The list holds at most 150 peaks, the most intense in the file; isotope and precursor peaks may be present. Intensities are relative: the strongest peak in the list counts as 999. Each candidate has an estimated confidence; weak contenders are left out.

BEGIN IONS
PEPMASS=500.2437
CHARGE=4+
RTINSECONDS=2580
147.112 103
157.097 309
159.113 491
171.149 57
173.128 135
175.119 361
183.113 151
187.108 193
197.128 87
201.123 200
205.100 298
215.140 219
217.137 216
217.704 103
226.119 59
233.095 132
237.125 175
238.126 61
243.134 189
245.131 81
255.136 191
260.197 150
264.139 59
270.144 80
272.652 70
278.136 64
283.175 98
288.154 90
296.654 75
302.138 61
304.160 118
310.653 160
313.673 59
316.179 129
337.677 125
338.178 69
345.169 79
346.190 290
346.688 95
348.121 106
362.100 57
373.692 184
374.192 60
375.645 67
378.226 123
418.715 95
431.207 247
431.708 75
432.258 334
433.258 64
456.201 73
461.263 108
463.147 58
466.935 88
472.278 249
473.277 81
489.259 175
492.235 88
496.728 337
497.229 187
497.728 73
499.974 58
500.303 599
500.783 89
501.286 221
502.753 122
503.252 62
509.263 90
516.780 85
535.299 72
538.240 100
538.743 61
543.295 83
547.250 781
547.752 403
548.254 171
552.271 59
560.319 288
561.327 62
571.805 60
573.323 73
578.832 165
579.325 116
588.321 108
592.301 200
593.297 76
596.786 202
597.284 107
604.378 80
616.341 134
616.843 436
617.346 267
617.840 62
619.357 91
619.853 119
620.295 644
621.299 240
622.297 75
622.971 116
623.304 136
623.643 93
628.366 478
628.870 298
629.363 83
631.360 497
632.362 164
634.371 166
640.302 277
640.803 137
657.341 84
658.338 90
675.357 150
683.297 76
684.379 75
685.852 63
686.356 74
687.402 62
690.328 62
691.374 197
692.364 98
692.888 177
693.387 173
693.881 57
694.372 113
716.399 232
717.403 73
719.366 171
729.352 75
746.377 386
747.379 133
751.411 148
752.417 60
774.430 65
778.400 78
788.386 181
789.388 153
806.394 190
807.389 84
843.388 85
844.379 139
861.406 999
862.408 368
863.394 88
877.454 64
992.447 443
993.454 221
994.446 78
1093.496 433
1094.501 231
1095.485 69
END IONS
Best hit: MGRFQVSVTMDDAQKER, probability 99%
Bonds covered: 15 of 16
Precursor neutral mass: 1996.946 Da
Stretches of unproven order: G2-R3
Fragment annotation:
ion	m/z
int VS-CO	159.113
int VT-CO	173.128
y1	175.119
int VT-H2O	183.113
int VS	187.108
int VT	201.123
int TM-CO	205.100
int TM	233.095
int SVT-H2O	270.144
int SVT	288.154
b5-NH3++	302.138
y2	304.160
b5++	310.653
y5++	316.179
b3	345.169
int TMD	348.121
int MDD	362.100
y6++	373.692
y6++ M+1	374.192
y7++	431.207
y7++ M+1	431.708
y3	432.258
y3 M+1	433.258
int TMDD	463.147
int GRFQ	489.259
b4	492.235
y8++	496.728
y8++ M+1	497.229
y8++ M+2	497.728
y9-H2O++	538.240
y9-H2O++ M+1	538.743
y4-NH3	543.295
y9++	547.250
y9++ M+1	547.752
y9++ M+2	548.254
y4	560.319
y4 M+1	561.327
a5	592.301
y10++	596.786
y10++ M+1	597.284
b5	620.295
b5 M+1	621.299
b5 M+2	622.297
y16+++	622.971
y16+++ M+1	623.304
y16+++ M+2	623.643
y5	631.360
y5 M+1	632.362
y11++	640.302
y11++ M+1	640.803
a6	691.374
b6	719.366
y6-NH3	729.352
y6	746.377
y6 M+1	747.379
a7	778.400
b7-H2O	788.386
b7-H2O M+1	789.388
b7	806.394
y7-H2O	843.388
y7-NH3	844.379
y7	861.406
y7 M+1	862.408
y8	992.447
y8 M+1	993.454
y9	1093.496
y9 M+1	1094.501

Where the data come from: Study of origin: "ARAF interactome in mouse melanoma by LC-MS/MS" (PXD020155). The sample derives from Mus musculus. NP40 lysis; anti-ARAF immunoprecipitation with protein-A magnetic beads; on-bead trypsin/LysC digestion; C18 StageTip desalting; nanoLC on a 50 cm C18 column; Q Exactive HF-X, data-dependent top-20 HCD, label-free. Experimental condition: strain: NRAS-mutated mouse melanoma cells; material: cultured melanoma cells; medium: HAM F-12 with 10% fetal bovine serum; extract: anti-ARAF immunoprecipitation, on-bead tryptic digest. The peptides come from proteins digested with trypsin. Precursors were fragmented using HCD; instrument: Q Exactive HF-X.